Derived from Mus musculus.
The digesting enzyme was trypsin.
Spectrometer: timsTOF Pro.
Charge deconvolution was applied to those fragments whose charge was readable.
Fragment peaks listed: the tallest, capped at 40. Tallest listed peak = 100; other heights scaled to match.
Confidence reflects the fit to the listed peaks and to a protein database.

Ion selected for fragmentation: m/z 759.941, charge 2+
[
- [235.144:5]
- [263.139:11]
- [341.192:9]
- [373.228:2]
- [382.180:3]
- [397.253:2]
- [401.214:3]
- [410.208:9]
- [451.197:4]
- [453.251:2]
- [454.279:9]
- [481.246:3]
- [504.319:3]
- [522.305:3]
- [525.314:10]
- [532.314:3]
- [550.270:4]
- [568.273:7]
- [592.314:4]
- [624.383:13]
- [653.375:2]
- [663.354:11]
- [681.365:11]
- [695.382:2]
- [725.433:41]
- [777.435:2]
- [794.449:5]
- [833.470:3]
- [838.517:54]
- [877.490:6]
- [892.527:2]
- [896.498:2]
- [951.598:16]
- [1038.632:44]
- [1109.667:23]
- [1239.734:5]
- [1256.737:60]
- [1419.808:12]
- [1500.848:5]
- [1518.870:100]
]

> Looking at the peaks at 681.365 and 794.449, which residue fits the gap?
Between the peaks lies a gap of 113.084, matching leucine or isoleucine (L/I), for which the residue mass is 113.084.

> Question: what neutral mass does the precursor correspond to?
Subtract 1.00728 from the m/z and multiply the result by 2: 1517.867 Da.

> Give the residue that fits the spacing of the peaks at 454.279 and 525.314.
A residue mass of 71.037, that of alanine (A), matches the observed gap of 71.035.

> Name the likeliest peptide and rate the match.
VYFASLLTVALHGK 99%

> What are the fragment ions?
| m/z | ion |
|---|---|
| 341.192 | y3+ |
| 454.279 | y4+ |
| 525.314 | y5+ |
| 624.383 | y6+ |
| 725.433 | y7+ |
| 838.517 | y8+ |
| 951.598 | y9+ |
| 1038.632 | y10+ |
| 1109.667 | y11+ |
| 1256.737 | y12+ |
| 1419.808 | y13+ |
| 263.139 | b2+ |
| 410.208 | b3+ |
| 481.246 | b4+ |
| 568.273 | b5+ |
| 681.365 | b6+ |
| 794.449 | b7+ |
| 550.270 | b5-H2O+ |
| 663.354 | b6-H2O+ |
| 877.490 | b8-H2O+ |
| 235.144 | a2+ |
| 453.251 | a4+ |
| 1518.870 | precursor+ |

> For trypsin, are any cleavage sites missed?
Missed cleavages: none.

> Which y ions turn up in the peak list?
y3, y4, y5, y6, y7, y8, y9, y10, y11, y12 and y13.

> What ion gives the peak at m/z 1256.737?
Ion y12+ is the peak at m/z 1256.737: the last 12 residues (FASLLTVALHGK), charge 1+.

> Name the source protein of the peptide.
Plexin-B2 (Plxnb2, B2RXS4), residues 1352 to 1365; it is shared, with other genes numbering 1.